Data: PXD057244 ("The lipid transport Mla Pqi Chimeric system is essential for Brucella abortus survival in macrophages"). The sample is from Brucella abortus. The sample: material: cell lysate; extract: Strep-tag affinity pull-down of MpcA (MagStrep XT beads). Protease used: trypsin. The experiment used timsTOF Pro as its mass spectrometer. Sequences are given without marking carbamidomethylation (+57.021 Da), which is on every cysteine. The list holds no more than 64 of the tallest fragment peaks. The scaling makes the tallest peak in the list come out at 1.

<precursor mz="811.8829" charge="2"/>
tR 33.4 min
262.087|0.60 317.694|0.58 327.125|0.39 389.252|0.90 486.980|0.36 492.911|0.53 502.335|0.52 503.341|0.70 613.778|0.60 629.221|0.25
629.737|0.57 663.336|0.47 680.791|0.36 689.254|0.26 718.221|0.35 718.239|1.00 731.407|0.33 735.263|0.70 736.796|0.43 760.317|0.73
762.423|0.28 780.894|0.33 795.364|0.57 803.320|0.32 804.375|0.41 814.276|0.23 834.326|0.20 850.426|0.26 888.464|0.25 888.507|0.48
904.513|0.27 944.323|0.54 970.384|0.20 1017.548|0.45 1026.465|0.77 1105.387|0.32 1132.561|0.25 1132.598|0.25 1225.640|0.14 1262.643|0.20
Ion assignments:
b2: 262.087
y3: 389.252
y4: 502.335
b6-NH3: 718.239
b6: 735.263
y8: 888.507
y9: 1017.548
Call: M[+15.9949]NTENEPTGMLTIR (highly likely)
Molecular formula: C65H111N19O25S2 | Monoisotopic mass: 1621.7440 Da | Precursor error: +4.5 ppm | Intensity explained: 27% | Cleavages seen: 5 of 13 | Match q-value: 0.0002 | From protein: Long-chain acyl-CoA thioester hydrolase, hypothetical (BruAb1_1502, Q57C04) | Location: 1-14 | Residues whose order the peaks leave open: M1-N2, T3-N5, P7-M10, T12-R14